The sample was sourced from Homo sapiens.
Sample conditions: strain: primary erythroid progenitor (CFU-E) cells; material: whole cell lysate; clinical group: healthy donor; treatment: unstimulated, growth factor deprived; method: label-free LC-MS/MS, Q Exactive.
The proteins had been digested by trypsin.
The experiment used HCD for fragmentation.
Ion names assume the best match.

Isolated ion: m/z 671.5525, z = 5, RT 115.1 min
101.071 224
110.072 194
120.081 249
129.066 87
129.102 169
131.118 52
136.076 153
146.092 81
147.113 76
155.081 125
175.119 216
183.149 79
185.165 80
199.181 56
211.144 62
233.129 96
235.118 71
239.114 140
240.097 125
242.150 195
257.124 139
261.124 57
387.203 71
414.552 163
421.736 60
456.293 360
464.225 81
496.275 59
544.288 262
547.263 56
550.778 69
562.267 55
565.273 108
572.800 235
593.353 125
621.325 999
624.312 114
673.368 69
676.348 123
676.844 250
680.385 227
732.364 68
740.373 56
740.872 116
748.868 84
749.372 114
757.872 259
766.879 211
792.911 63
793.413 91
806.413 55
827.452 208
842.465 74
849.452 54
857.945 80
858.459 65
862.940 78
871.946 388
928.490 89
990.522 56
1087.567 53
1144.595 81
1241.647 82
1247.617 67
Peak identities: Imm-Q = 101.071, Imm-H = 110.072, Imm-F = 120.081, Imm-Y = 136.076, internal PG = 155.081, y1 = 175.119, internal PI-CO = 183.149, internal PI = 211.144, internal PY-CO = 233.129, internal PH = 235.118, internal IQ = 242.150, internal QQ = 257.124, internal PY = 261.124, y11+++ = 414.552, y4 = 456.293, b5 = 464.225, internal PTSPI = 496.275, y9++ = 544.288, b6-H2O = 547.263, b11++ = 550.778, internal PGPYF = 562.267, b6 = 565.273, y10++ = 572.800, y5 = 593.353, y11++ = 621.325, b12++ = 624.312, y12-H2O++ = 676.348, y12-NH3++ = 676.844, y6 = 680.385, y13-H2O++ = 740.373, y13-NH3++ = 740.872, b15-H2O++ = 757.872, b15++ = 766.879, y7 = 827.452, b17-H2O++ = 862.940, b17++ = 871.946, b18++ = 928.490, y8 = 990.522, y9 = 1087.567, y10 = 1144.595, y11 = 1241.647, b12 = 1247.617
Best match: ASPHATPSTLHFPTSPIIQQPGPYFSHPAIR as its M+1 isotope
Chance of being right: 0.90
Also possible: none found
Mods: none
Source protein: Nuclear factor 1 A-type (NFIA, Q12857)
Residues the ladder does not order: A1-A5, P7-H11, P13-S15, P16-I17, P28-I30